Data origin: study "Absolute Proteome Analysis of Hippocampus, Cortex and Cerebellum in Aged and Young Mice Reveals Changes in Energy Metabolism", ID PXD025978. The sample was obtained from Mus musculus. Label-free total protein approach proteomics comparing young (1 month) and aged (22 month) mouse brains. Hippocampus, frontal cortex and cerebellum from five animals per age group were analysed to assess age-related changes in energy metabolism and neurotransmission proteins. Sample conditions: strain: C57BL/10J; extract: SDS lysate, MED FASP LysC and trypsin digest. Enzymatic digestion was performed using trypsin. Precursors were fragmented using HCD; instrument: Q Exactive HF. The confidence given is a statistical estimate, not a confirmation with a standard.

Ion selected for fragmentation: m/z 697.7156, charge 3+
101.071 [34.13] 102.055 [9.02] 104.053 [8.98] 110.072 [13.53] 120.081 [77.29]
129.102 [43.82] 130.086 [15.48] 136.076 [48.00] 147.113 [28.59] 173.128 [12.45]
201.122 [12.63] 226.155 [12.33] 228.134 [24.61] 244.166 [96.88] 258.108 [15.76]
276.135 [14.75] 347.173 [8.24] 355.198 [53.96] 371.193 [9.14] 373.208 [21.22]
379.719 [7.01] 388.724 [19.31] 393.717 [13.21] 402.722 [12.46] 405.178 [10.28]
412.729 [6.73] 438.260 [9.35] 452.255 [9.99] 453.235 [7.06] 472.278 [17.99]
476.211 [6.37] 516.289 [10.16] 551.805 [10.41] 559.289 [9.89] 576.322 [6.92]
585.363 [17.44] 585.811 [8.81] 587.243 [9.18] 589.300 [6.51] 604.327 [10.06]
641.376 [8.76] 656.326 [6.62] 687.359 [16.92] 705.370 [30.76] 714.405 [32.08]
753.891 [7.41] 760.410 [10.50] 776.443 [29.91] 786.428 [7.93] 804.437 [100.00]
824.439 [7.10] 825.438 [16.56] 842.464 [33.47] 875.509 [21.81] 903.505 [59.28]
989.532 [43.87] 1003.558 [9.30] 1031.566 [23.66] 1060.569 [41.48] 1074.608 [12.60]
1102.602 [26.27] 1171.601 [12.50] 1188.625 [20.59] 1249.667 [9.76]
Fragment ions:
| m/z | ion |
|---|---|
| 147.11 | y1 |
| 244.17 | y2 |
| 373.21 | y3 |
| 472.28 | y4 |
| 585.36 | y5 |
| 714.41 | y6 |
| 842.46 | y7 |
| 989.53 | y8 |
| 1060.57 | y9 |
| 1188.63 | y10 |
| 604.33 | b5 |
| 705.37 | b6 |
| 804.44 | b7 |
| 402.72 | b7^2 |
| 903.51 | b8 |
| 452.26 | b8^2 |
| 1031.57 | b9 |
| 516.29 | b9^2 |
| 1102.60 | b10 |
| 551.81 | b10^2 |
| 1249.67 | b11 |
| 753.89 | b13^2 |
| 129.10 | y1-H2O |
| 130.09 | y1-NH3 |
| 226.16 | y2-H2O |
| 355.20 | y3-H2O |
| 825.44 | y7-NH3 |
| 412.73 | y7-H2O^2 |
| 1171.60 | y10-NH3 |
| 585.81 | y10-H2O^2 |
| 687.36 | b6-H2O |
| 786.43 | b7-H2O |
| 393.72 | b7-H2O^2 |
| 576.32 | a5 |
| 776.44 | a7 |
| 875.51 | a8 |
| 1074.61 | a10 |
| 173.13 | TV-CO internal |
| 201.12 | TV internal |
| 228.13 | VQ internal |
| 258.11 | QE internal |
| 276.14 | FQ internal |
| 347.17 | QAF internal |
| 371.19 | QEL internal |
| 405.18 | FQE internal |
| 476.21 | AFQE internal |
| 101.07 | Imm-Q |
| 102.06 | Imm-E |
| 120.08 | Imm-F |
| 136.08 | Imm-Y |
Interpretation: YNRGLTVVQAFQELVEPK
Reliability: 0.99
Modifications: none; Elemental formula: C95H151N25O28; Share of listed intensity explained: 90%; Backbone bonds with an ion: 13 of 17; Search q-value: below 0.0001; Taxon: Mus musculus; Precursor neutral mass: 2090.125 Da; Order not fixed by the main ion series: Y1-L5